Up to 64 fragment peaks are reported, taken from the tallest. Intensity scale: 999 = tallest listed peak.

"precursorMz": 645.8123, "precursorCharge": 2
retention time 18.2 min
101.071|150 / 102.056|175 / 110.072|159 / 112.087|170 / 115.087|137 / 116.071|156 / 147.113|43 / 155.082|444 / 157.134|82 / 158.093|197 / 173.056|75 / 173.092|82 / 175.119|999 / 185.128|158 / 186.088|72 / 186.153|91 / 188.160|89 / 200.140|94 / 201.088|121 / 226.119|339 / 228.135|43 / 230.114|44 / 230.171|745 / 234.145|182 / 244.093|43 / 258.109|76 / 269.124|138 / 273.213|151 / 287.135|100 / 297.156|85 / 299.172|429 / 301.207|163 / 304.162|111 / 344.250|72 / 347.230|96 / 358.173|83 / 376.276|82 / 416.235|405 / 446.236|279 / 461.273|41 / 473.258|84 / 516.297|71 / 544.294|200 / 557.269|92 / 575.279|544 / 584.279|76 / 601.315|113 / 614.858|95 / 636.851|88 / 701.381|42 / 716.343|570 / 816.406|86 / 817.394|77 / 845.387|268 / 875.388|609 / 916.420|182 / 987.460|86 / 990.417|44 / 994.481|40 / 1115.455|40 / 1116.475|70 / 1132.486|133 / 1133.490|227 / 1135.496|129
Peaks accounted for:
m/z 175.119: y1 +R
m/z 304.162: y2 +E
m/z 446.236: y4 +AA
m/z 575.279: y5 +E
m/z 875.388: y9
m/z 990.417: y10 +D
m/z 301.207: b1 +(tmt)-A
m/z 416.235: b2 +D
m/z 473.258: b3 +G
m/z 544.294: b4 +A
m/z 601.315: b5 +G
m/z 716.343: b6 +D
m/z 845.387: b7 +E
m/z 916.420: b8 +A
m/z 987.460: b9 +A
m/z 158.093: y1-NH3
m/z 287.135: y2-NH3
m/z 358.173: y3-NH3
m/z 557.269: y5-H2O
m/z 273.213: a1
m/z 516.297: a4
m/z 817.394: a7
m/z 173.056: int. DG
m/z 173.092: int. EA-CO
m/z 186.088: int. GAG
m/z 201.088: int. EA
m/z 244.093: int. DGA
m/z 102.056: imm E
m/z 112.087: imm R-NH3
m/z 230.171: cleaved tag
ID: (tmt)-ADGAGDEAAER
Probability: 99%
Elemental formula: C48[13C]4H84N15[15N]O22
Theoretical neutral mass: 1289.6051 Da
Precursor mass error: +3.9 ppm
Intensity explained: 62%
Backbone bonds with an ion: 10 of 10
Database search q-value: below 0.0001
Precursor neutral mass: 1289.610 Da
Order not fixed by the main ion series: none

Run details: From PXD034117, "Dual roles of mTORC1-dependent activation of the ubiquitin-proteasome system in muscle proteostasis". Species sampled: Mus musculus. Experimental condition: material: skeletal muscle. The digest was prepared with trypsin. Instrument = Q Exactive HF.